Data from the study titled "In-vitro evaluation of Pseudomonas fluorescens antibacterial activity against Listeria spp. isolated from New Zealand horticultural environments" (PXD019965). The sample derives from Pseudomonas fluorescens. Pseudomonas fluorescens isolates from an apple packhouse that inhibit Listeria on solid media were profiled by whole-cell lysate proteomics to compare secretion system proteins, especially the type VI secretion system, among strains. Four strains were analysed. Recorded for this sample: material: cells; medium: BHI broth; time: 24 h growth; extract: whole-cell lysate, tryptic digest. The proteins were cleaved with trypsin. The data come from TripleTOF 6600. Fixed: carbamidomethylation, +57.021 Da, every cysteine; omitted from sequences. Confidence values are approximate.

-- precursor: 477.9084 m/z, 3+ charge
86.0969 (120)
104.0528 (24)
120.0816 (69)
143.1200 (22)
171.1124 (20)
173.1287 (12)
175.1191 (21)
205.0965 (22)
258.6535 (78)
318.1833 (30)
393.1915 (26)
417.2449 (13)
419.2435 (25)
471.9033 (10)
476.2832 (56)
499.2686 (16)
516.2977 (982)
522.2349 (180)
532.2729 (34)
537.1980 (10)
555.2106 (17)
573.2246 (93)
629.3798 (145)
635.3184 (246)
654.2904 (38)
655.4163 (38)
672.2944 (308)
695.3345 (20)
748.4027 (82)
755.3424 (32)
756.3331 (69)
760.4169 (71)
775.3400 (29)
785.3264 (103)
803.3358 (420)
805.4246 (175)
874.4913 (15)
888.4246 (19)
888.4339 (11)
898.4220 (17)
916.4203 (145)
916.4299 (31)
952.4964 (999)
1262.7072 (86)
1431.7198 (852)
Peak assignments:
- 175.12: y1 +R
- 419.24: y3 +LM
- 516.30: y4 +P
- 258.65: y4++
- 629.38: y5 +L
- 760.42: y6 +M
- 573.22: b5
- 672.29: b6 +V
- 803.34: b7 +M
- 916.42: b8 +L
- 499.27: y4-NH3
- 555.21: b5-H2O
- 654.29: b6-H2O
- 785.33: b7-H2O
- 775.34: a7
- 888.42: a8
- 471.90: precursor-H2O+++
- 86.10: immonium L/I
- 104.05: immonium M
Best hit: EGRDDVMLPLMR (0.99)
Modifications: none; Calculated mass: 1430.7010 Da; Mass error: +1.6 ppm; Matched intensity: 46%; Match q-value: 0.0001; Stretches of unproven order: E1-D5, L10-M11